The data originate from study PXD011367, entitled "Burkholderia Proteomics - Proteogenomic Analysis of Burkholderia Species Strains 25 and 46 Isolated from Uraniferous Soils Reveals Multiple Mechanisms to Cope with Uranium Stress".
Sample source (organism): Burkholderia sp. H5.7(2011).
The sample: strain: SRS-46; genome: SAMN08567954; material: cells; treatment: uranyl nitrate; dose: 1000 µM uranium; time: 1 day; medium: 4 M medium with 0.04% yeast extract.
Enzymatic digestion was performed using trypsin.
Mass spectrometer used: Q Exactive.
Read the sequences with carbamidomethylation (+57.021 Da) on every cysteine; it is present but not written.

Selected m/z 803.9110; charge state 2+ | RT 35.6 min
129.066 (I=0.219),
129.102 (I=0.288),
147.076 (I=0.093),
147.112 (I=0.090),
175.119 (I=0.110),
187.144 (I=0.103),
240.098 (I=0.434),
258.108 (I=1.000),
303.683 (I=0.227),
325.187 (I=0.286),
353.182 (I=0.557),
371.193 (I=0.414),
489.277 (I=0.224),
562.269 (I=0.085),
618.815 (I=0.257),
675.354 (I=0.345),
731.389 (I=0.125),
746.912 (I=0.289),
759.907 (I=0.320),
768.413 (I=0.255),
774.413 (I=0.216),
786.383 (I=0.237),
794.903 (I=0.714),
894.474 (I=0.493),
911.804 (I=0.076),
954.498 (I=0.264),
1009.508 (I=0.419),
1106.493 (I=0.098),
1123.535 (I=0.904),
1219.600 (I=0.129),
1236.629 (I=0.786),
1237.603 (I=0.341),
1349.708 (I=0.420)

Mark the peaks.
147.112 y1; 489.277 y4; 894.474 y7; 1009.508 y8; 1123.535 y9; 562.269 y9^2+; 1236.629 y10; 618.815 y10^2+; 1349.708 y11; 675.354 y11^2+; 258.108 b2; 371.193 b3; 129.102 y1-18; 1106.493 y9-17; 1219.600 y10-17; 240.098 b2-18; 353.182 b3-18; 794.903 precursor-18^2+

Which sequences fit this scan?
EQILNDYLERGEK
Conf.: confident, 99%

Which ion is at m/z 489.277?
m/z 489.277 is due to y4, that is, the last 4 residues (RGEK), charge 1+.